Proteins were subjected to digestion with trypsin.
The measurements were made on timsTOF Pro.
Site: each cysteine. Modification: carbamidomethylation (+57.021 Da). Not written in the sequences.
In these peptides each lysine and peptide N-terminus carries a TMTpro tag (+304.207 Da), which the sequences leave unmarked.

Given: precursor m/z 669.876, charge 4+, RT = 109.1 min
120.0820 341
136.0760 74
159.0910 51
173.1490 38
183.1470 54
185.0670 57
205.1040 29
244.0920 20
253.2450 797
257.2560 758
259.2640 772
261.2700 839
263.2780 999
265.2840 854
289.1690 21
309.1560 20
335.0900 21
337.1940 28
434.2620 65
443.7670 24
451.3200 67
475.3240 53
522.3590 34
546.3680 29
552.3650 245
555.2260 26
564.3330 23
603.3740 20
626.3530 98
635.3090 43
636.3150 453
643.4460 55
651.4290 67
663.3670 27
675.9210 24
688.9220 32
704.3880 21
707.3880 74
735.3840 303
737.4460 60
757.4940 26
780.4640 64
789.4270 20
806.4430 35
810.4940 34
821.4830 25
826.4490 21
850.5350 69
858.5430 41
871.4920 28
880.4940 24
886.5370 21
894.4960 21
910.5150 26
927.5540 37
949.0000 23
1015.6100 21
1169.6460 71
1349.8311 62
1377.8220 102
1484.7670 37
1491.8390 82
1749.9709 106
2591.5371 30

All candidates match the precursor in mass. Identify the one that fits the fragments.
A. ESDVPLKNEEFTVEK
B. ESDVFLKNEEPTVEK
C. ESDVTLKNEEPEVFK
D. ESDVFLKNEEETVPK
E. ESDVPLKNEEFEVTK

Option E: ESDVPLKNEEFEVTK. How many b and y ions match? 10 for A, 6 for B, 4 for C, 4 for D and 12 for E.

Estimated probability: 99%
Fragment assignments:
120.0820 imm F
434.2620 b1
451.3200 y1
552.3650 y2
636.3150 b3
643.4460 internal PLK
651.4290 y3
707.3880 a4
735.3840 b4
737.4460 b8-H2O++
780.4640 y4
910.5150 y5-NH3
927.5540 y5
949.0000 b11++
1349.8311 a7
1377.8220 b7
1491.8390 b8
1749.9709 b10